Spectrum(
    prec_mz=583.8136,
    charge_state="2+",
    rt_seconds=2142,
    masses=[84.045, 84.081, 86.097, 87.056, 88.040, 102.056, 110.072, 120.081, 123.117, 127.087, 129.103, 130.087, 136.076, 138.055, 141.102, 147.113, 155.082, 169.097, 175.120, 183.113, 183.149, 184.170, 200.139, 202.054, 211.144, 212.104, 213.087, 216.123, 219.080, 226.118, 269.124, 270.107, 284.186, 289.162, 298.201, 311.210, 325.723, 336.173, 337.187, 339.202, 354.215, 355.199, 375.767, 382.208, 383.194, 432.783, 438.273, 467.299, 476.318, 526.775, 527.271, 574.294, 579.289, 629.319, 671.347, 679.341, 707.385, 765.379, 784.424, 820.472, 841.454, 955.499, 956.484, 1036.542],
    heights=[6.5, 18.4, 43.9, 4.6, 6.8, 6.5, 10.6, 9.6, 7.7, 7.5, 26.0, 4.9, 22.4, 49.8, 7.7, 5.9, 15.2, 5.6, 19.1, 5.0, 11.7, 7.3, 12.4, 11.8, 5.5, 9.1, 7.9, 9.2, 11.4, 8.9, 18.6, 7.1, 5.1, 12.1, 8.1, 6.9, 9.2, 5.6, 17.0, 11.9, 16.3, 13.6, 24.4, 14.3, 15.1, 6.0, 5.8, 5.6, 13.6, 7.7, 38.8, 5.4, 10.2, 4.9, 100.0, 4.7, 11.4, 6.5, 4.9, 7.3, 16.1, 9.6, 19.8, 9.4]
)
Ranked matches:
  IPN[Deamidated]GLPGVENR (very high, 99%)
Modified residues: deamidation on N3 | Calculated monoisotopic mass: 1165.6091 Da | Matched intensity: 38% | Protein match: Dihydropyrimidinase (hydA, A0ABY6IEL8) | Measured neutral mass: 1165.613 Da | Residues the ladder does not order: G7-E9
Assignments: immonium E-H2O 84.05; immonium L/I 86.10; immonium N 87.06; immonium E 102.06; y1 175.12; a2 183.15; b2 211.14; internal PN[Deamidated]G 270.11; y2 289.16; a4 355.20; b4 383.19; y10²⁺ 527.27; y5 574.29; y6 671.35; y8 841.45; y9 956.48

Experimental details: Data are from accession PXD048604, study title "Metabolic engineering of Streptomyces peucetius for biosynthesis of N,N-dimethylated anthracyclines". Taxon: Streptomyces peucetius subsp. caesius. Proteins were digested with trypsin. The measurements used Q Exactive HF as the mass spectrometer and HCD for fragmentation.